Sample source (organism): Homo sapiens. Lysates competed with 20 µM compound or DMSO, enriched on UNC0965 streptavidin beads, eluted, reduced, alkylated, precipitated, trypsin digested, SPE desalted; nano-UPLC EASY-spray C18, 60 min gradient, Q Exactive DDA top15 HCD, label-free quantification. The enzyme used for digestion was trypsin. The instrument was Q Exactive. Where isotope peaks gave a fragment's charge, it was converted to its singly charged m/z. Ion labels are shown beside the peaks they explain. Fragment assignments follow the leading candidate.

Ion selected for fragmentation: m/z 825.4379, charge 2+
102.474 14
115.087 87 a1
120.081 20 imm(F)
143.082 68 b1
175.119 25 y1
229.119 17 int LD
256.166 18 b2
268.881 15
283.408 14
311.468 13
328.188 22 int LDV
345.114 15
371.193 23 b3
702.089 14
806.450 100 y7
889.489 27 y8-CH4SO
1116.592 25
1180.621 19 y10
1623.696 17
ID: [Carbamyl]-VLDVNLM[Oxidation]GTFNVIR
ID confidence: outside chance
Observed mass: 1648.861 Da